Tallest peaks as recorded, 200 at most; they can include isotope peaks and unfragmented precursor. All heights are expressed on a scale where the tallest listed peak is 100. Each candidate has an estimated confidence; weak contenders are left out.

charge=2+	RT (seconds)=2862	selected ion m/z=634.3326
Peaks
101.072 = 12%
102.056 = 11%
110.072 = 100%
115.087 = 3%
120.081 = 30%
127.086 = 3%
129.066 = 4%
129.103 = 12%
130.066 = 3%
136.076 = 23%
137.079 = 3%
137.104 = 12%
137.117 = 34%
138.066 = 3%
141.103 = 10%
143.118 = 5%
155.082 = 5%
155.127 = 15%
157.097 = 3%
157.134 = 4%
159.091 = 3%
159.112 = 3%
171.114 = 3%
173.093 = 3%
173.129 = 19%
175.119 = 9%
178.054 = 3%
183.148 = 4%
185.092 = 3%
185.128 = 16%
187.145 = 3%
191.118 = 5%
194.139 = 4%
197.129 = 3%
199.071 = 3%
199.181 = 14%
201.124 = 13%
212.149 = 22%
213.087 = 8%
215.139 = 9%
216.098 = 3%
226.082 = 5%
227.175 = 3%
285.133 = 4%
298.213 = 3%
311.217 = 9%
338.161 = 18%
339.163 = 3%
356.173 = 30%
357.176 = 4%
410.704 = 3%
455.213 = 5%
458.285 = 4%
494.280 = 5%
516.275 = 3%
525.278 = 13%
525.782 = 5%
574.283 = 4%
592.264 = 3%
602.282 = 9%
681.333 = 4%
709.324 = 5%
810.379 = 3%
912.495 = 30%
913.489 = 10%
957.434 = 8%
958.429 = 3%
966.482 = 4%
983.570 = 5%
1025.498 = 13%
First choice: AFHPDLEFVGK[+8.0142]
Match confidence: secure, 99%
Not ruled out: n/a
Mass error: +1.4 ppm
Matched intensity: 60%
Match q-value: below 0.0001
Protein match: Acyl-CoA 6-desaturase (FADS2, O95864)
Position in protein: 74-84
Observed mass: 1266.651 Da
Order not shown by the fragments: A1-F2, P4-L6
Fragment annotation:
102.056 → immonium E
110.072 → immonium H
120.081 → immonium F
129.103 → VG-CO internal
137.117 → y1-H2O
155.127 → y1
157.097 → VG internal
185.092 → PD-CO internal
191.118 → a2
194.139 → y2-H2O
212.149 → y2
213.087 → PD internal
285.133 → FH internal
311.217 → y3
338.161 → b3-H2O
339.163 → b3-H2O 13C
356.173 → b3
357.176 → b3 13C
455.213 → PDLE internal
458.285 → y4
516.275 → y9-H2O++
525.278 → y9++
525.782 → y9++ 13C
602.282 → PDLEF internal
681.333 → b6
810.379 → b7
912.495 → y8
957.434 → b8

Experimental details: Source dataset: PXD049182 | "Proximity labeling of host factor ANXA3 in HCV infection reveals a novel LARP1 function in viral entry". Sample conditions: organism: Homo sapiens; hepatitis C virus; strain: Huh7.5; material: cell lysate streptavidin pull-down; extract: biotinylated proteins, streptavidin enrichment, in-gel trypsin digest. Peptides were generated by digestion with trypsin. Instrument used: Q Exactive. Fragmentation used: HCD.